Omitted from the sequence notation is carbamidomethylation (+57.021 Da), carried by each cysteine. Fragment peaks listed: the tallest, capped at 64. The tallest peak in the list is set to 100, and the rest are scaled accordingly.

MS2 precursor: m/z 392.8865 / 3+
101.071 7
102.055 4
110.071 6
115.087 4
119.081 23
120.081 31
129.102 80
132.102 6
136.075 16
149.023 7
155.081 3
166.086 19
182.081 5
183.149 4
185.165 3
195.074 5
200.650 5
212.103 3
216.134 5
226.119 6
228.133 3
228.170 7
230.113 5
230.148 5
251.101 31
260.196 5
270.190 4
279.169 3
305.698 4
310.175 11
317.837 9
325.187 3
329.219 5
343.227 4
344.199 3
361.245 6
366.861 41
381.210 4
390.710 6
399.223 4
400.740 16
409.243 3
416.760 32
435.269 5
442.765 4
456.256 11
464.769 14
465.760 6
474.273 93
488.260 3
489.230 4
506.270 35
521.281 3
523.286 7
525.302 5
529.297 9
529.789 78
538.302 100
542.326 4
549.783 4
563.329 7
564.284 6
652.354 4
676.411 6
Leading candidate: TQDRLQRLF
Reliability: 0.99
Next best: none
Mods: none; Calculated monoisotopic mass: 1175.6411 Da; Error: -2.9 ppm; Share of listed intensity explained: 47%; Bond coverage: 8 of 8; Source protein: Unconventional myosin-XVIIIa (MYO18A, Q92614); Residues whose order the peaks leave open: none
Annotated peaks:
m/z 166.086: y1
m/z 279.169: y2
m/z 435.269: y3
m/z 563.329: y4
m/z 676.411: y5
m/z 416.760: y6^2
m/z 474.273: y7^2
m/z 538.302: y8^2
m/z 230.113: b2
m/z 465.760: y7-NH3^2
m/z 529.297: y8-H2O^2
m/z 529.789: y8-NH3^2
m/z 212.103: b2-H2O
m/z 270.190: internal RL
m/z 101.071: immonium Q
m/z 120.081: immonium F

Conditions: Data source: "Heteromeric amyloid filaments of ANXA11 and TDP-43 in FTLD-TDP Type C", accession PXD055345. Sample organism: Homo sapiens. Sample details: material: prefrontal cortex, sarkosyl-insoluble filament extract; clinical group: FTLD-TDP type C; extract: sarkosyl-insoluble, chymotrypsin digest; fraction: 4. Protease used: chymotrypsin. Spectra were acquired by HCD fragmentation; the instrument was Q Exactive Plus.